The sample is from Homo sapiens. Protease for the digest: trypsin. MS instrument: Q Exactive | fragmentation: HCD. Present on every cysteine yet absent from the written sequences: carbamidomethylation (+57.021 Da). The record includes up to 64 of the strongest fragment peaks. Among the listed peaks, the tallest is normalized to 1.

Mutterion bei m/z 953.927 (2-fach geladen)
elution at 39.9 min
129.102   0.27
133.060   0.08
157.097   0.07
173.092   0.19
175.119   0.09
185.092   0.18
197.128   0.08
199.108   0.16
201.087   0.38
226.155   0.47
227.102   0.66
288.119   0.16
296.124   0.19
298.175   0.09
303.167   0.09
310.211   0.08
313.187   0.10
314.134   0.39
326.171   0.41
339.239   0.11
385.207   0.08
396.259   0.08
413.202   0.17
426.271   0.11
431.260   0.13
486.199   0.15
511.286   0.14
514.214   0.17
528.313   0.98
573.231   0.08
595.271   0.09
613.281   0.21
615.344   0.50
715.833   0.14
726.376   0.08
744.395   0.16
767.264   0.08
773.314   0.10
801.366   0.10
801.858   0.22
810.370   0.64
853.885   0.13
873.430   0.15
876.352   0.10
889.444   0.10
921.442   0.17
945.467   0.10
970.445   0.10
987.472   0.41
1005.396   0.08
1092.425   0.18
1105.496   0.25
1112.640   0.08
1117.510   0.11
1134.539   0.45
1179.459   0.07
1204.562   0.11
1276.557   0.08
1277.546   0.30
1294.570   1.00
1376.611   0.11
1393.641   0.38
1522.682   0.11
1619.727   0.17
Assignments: 133.06 = y1 +N | 303.17 = y3 +IG | 431.26 = y4 +K | 528.31 = y5 +P | 615.34 = y6 +S | 873.43 = y8 +EE | 987.47 = y9 +N | 1134.54 = y10 +F | 1294.57 = y11 +C | 1393.64 = y12 +V | 1522.68 = y13 +E | 1619.73 = y14 +P | 810.37 = y14++ | 853.89 = y15++ +S | 201.09 = b2 +AE | 288.12 = b3 +S | 514.21 = b5 +PE | 613.28 = b6 +V | 773.31 = b7 +C | 511.29 = y5-NH3 | 726.38 = y7-H2O | 970.45 = y9-NH3 | 1117.51 = y10-NH3 | 1276.56 = y11-H2O | 1277.55 = y11-NH3 | 1376.61 = y12-NH3 | 801.37 = y14-H2O++ | 801.86 = y14-NH3++ | 595.27 = b6-H2O | 173.09 = a2 | 157.10 = int SP-CO | 185.09 = int SP | 199.11 = int PE-CO | 226.16 = int PK | 227.10 = int PE | 296.12 = int ESP-H2O | 313.19 = int SPK | 314.13 = int ESP | 326.17 = int PEV | 339.24 = int PKI | 396.26 = int PKIG | 413.20 = int SPEV | 426.27 = int SPKI | 486.20 = int PEVC
Leading candidate: AESPEVCFNEESPKIGN (confidence 0.99)
Modifications: only the fixed ones | Molecular formula: C80H123N21O31S | Calculated mass: 1905.8415 Da | Backbone bonds with an ion: 13 of 16 | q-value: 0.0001 | Protein match: Afamin (AFM, P43652) | Organism: Homo sapiens | Order not fixed by the main ion series: A1-E2, I15-G16